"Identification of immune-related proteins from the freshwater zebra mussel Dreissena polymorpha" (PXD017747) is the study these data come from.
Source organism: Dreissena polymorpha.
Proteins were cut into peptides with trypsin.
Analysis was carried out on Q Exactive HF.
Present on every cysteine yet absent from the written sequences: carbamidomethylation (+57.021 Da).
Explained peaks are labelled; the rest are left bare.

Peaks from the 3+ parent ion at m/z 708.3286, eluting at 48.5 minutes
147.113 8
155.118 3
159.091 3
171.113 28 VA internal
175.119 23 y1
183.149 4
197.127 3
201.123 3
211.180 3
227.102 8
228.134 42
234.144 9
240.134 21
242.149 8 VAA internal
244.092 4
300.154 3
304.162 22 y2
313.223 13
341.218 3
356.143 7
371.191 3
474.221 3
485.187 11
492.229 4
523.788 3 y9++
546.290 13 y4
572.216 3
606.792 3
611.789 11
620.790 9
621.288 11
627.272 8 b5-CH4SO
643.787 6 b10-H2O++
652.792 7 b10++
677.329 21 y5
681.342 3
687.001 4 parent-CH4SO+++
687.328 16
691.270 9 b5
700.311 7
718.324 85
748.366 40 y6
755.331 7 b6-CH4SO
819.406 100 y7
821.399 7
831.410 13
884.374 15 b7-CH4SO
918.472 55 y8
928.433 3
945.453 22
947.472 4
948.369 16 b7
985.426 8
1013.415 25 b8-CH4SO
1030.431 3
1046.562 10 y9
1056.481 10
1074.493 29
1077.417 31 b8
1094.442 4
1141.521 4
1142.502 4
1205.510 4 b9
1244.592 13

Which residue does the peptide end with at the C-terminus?
R, that is, arginine.

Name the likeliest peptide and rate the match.
ERM[+15.9949]EEQEEKVAAMLEER [high, 99%]